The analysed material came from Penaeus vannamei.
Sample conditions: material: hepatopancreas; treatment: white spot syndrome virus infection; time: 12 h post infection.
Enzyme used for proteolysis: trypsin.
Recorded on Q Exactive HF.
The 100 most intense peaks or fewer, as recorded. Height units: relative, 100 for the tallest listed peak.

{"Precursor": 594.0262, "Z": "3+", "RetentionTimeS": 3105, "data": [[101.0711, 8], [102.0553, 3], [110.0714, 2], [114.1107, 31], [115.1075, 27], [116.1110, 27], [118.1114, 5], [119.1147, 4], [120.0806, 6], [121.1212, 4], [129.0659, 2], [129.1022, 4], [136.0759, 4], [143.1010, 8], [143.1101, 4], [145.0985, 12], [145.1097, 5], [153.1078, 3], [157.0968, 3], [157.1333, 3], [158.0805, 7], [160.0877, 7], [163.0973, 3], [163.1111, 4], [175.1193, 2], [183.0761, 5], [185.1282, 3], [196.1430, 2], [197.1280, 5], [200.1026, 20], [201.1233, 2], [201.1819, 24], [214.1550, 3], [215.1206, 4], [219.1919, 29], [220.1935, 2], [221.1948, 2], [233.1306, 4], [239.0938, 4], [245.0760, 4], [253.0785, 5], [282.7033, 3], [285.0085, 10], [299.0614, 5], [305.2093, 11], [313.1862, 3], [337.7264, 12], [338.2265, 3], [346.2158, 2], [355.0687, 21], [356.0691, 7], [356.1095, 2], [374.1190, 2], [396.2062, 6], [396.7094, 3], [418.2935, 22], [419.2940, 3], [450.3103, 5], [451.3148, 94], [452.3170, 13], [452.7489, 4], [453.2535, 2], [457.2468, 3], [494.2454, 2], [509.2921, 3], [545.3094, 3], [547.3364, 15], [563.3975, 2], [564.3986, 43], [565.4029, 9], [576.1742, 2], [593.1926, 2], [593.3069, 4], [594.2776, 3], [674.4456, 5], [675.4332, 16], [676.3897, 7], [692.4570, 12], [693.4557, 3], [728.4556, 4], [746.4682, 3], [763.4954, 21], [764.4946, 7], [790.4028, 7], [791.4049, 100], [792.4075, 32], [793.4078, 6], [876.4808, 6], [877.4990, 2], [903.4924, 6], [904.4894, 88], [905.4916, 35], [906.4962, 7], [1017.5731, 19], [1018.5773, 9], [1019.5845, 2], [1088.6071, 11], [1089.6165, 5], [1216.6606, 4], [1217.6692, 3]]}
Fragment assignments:
101.0711,Q immonium
102.0553,E immonium
114.1107,reporter ion
115.1075,reporter ion
116.1110,reporter ion
118.1114,reporter ion
119.1147,reporter ion
121.1212,reporter ion
157.1333,IA-CO internal
185.1282,IA internal
200.1026,AQ internal
245.0760,ED internal
282.7033,y_2++
305.2093,whole tag
313.1862,IAQ internal
356.1095,EED-H2O internal
374.1190,EED internal
418.2935,b_1
419.2940,b_1 isotope
451.3148,y_1
452.3170,y_1 isotope
547.3364,b_2
564.3986,y_2
565.4029,y_2 isotope
674.4456,y_3-H2O
675.4332,y_3-NH3
692.4570,y_3
693.4557,y_3 isotope
746.4682,y_4-NH3
763.4954,y_4
764.4946,y_4 isotope
791.4049,b_4
792.4075,b_4 isotope
793.4078,b_4 2nd isotope
904.4894,b_5
905.4916,b_5 isotope
906.4962,b_5 2nd isotope
1017.5731,b_6
1018.5773,b_6 isotope
1019.5845,b_6 2nd isotope
1088.6071,b_7
1089.6165,b_7 isotope
1216.6606,b_8
1217.6692,b_8 isotope
Proposed sequence: [+304.2054]-LEEDLIAQIK[+304.2054] [99%]
Molecular formula: C66[13C]14H138N18[15N]2O24
Theoretical neutral mass: 1779.0603 Da
Precursor mass error: -2.0 ppm
Explained intensity: 71%
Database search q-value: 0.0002
Order taken from the database: E3-D4